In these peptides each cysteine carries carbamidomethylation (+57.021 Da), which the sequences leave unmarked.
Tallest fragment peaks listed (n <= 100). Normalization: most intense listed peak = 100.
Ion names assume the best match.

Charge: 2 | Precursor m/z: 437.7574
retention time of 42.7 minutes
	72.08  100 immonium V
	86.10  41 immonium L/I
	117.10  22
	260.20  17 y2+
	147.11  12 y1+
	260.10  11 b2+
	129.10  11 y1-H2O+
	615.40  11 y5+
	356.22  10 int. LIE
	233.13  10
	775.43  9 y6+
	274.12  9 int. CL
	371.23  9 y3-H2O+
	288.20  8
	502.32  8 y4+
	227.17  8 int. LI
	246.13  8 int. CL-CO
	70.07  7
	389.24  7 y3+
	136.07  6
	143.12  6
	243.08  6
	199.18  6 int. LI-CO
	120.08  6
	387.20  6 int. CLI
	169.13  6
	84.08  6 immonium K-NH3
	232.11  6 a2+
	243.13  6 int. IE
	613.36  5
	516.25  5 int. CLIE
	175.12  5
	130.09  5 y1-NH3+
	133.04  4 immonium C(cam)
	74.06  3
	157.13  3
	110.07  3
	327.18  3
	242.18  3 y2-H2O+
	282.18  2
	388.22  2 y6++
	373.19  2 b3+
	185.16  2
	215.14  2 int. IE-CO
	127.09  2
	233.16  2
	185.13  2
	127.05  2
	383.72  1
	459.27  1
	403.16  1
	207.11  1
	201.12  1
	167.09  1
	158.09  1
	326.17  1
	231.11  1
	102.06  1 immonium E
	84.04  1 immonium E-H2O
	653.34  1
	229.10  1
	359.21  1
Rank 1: VCLIELK
ID confidence: 99%
Matched intensity: 72% | Bond coverage: 6 of 6 | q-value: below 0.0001 | From protein: Complex I-75kD (nad11-a, F1DGQ2) | Residues: 41-47 | Residues whose order the peaks leave open: none

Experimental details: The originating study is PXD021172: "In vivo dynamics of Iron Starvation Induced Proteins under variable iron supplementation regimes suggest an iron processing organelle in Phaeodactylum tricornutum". Sample species: Phaeodactylum tricornutum. Proteolytic enzyme: trypsin. Which instrument? Q Exactive Plus.